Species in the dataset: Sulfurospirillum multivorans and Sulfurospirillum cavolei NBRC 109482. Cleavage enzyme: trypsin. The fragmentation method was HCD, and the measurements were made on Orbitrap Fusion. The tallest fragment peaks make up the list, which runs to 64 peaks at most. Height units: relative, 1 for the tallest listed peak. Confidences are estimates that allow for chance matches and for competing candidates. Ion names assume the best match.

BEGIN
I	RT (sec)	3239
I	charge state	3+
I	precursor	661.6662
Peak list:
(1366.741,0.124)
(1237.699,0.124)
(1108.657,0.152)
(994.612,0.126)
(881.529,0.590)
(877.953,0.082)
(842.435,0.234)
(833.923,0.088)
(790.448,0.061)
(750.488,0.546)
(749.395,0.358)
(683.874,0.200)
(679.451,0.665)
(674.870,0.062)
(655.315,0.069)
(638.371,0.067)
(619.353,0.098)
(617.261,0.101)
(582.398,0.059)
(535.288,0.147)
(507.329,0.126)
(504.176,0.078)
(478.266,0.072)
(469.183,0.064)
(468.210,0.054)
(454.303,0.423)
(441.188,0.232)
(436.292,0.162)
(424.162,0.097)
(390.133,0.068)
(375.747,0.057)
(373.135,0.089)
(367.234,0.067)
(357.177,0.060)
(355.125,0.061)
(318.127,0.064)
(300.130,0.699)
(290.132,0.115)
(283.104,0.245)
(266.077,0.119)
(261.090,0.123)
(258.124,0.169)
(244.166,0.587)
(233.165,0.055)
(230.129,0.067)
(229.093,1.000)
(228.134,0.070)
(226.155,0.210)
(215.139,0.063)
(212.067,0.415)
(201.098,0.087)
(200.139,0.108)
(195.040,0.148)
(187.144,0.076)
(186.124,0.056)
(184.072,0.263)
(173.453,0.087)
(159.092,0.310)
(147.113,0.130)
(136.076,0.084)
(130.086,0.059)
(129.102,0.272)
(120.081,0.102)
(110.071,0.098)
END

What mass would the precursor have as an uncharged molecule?
In daltons, 1981.977, from (m/z − 1.00728) × 3.

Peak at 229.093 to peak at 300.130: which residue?
Difference 71.037, in line with alanine (A) (residue mass 71.037).

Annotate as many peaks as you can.
147.113	y_1 +K
244.166	y_2 +P
454.303	y_4 +PL
582.398	y_5 +K
679.451	y_6 +P
750.488	y_7 +A
375.747	y_7++
881.529	y_8 +M
994.612	y_9 +L
1108.657	y_10 +N
1237.699	y_11 +E
619.353	y_11++
1366.741	y_12 +E
683.874	y_12++
749.395	y_13++ +M
842.435	y_14++ +W
877.953	y_15++ +A
229.093	b_2 +NN
300.130	b_3 +A
129.102	y_1-H2O
130.086	y_1-NH3
226.155	y_2-H2O
436.292	y_4-H2O
367.234	y_7-NH3++
674.870	y_12-H2O++
833.923	y_14-NH3++
212.067	b_2-NH3
283.104	b_3-NH3
469.183	b_4-NH3
201.098	a_2
200.139	internal NL-CO
228.134	internal NL
230.129	internal AW-CO
258.124	internal AW
261.090	internal ME
290.132	internal WM-CO
318.127	internal WM
355.125	internal EEN-H2O
357.177	internal ENL
373.135	internal EEN
390.133	internal MEE
504.176	internal MEEN
159.092	immonium W

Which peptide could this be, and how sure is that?
NNAWMEENLMAPKPLPK (very high, 99%)